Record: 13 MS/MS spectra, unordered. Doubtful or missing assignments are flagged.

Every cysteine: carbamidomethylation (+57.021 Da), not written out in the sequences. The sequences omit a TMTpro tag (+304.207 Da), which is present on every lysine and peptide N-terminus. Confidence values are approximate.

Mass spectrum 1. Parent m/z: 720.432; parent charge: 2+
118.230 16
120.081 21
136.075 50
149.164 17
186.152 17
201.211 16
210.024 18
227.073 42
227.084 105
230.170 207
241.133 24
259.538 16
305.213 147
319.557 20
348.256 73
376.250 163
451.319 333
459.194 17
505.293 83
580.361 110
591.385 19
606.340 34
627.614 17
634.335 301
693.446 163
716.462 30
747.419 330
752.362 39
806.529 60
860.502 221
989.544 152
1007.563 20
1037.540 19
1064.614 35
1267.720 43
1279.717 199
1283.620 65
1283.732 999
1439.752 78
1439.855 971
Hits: {"AEEILEK": 0.85, "AEELLEK": 0.05}
Mass alone cannot separate the I and L versions.
Molecular formula: C52[13C]14H112N10[15N]4O20 | Theoretical neutral mass: 1438.8528 Da | Intensity explained: 60% | Protein: Large ribosomal subunit protein uL5 (Rpl11, P62914) | Position in protein: 79-85 | Organism: Rattus norvegicus
Fragment ions (top candidate): 305.213 tag ion | 348.256 a1 | 376.250 b1 | 451.319 y1 | 505.293 b2 | 580.361 y2 | 606.340 a3 | 634.335 b3 | 693.446 y3 | 747.419 b4 | 806.529 y4 | 860.502 b5 | 989.544 b6 | 1064.614 y6 | 1439.855 precursor

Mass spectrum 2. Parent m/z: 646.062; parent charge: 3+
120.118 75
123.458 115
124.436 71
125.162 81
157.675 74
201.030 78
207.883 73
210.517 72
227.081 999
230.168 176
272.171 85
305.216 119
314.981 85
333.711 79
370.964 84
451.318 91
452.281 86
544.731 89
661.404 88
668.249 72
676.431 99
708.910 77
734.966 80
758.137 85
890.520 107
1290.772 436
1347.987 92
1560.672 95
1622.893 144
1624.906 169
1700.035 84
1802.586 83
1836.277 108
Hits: no peptide assigned

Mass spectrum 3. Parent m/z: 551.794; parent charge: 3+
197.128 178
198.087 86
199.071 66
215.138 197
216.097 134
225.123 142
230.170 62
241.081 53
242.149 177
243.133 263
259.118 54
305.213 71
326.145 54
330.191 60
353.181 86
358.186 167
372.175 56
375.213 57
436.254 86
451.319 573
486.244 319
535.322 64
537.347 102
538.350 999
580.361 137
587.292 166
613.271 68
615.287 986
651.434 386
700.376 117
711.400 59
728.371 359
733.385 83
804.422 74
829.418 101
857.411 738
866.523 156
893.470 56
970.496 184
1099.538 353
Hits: no peptide assigned

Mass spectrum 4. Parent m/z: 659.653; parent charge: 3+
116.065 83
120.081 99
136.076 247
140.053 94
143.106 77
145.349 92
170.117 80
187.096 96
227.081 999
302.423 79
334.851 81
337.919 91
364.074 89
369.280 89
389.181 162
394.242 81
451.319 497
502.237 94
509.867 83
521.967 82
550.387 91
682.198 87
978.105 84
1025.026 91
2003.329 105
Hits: unassigned

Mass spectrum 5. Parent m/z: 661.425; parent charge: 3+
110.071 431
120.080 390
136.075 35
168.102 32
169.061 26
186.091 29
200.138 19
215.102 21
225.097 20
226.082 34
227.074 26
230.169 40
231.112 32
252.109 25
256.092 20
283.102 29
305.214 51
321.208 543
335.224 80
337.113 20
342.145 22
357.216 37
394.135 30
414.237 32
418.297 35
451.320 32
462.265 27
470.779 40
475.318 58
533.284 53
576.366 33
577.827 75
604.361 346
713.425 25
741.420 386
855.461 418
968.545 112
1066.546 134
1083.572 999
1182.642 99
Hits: no peptide assigned

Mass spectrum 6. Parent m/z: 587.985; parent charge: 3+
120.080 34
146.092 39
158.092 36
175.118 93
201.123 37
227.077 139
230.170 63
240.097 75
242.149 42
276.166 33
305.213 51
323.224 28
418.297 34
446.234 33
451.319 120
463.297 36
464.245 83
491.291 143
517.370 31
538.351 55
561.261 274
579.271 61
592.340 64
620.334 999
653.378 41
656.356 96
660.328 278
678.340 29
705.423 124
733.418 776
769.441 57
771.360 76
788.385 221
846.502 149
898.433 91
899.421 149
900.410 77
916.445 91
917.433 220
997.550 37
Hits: not identified

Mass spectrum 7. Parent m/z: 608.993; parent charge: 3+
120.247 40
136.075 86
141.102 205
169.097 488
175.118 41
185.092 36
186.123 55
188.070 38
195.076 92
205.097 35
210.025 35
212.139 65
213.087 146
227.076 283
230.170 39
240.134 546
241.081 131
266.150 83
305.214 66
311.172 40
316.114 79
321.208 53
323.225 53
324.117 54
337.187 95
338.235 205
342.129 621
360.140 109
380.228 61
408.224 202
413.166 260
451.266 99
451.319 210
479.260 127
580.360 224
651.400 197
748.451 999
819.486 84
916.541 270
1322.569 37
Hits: unassigned

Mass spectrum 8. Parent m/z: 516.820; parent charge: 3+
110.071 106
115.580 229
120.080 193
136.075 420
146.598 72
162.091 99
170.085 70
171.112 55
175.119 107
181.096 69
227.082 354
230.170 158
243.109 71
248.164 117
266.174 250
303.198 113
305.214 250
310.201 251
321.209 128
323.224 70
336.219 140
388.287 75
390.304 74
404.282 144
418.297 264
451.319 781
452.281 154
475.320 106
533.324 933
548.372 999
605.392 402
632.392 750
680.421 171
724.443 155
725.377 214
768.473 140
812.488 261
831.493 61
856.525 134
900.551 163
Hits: unidentified

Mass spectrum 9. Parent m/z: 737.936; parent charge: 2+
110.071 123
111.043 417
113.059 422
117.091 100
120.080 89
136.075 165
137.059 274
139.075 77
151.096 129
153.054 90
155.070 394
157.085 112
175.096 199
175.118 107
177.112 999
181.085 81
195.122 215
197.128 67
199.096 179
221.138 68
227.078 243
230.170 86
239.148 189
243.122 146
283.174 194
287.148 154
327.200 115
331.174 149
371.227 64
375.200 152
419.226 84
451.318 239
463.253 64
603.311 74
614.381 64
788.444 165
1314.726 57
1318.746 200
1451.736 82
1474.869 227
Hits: unidentified

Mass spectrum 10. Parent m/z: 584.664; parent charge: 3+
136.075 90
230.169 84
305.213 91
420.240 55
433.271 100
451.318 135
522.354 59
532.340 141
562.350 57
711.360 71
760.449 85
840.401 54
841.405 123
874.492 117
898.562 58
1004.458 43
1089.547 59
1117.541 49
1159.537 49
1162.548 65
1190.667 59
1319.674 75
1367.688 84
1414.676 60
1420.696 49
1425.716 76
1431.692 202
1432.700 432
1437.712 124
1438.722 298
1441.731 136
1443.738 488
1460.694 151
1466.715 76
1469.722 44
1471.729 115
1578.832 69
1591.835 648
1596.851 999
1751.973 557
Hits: {"QM[Oxidation]YRMSLAK": 0.40, "QMYRM[Oxidation]SLAK": 0.25}
The site of the modification is ambiguous.
Fragment ions (top candidate): 136.075 immonium Y | 305.213 tag ion | 433.271 b1 | 451.318 y1 | 522.354 y2 | 1089.547 a6 | 1117.541 b6 | 1751.973 precursor

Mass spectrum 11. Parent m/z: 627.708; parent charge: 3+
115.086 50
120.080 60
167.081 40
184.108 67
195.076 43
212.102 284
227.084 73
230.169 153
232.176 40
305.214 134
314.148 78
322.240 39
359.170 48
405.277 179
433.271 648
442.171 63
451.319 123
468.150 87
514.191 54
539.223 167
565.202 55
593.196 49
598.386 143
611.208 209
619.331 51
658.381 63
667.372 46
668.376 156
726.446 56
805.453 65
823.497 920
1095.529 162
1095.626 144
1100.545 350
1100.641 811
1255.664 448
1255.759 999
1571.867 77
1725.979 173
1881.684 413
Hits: none found

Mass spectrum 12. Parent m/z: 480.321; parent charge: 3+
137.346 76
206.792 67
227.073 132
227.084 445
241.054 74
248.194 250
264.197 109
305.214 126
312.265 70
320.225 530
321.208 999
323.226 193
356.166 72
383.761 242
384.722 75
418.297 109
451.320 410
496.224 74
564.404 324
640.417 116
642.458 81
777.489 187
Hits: no confident match

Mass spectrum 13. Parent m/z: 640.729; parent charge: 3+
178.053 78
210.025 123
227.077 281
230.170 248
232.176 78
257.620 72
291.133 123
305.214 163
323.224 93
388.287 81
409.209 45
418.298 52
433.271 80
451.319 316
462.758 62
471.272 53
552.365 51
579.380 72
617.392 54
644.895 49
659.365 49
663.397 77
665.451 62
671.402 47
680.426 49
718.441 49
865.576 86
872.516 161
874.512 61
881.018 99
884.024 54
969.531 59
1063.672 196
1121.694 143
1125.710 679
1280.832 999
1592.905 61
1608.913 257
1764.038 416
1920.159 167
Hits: no peptide assigned

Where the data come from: The sample was obtained from Rattus norvegicus. Proteins were subjected to digestion with trypsin. Instrument used: Orbitrap Exploris 480. Processing: isotope clusters collapsed and converted to charge 1; other peaks left as measured.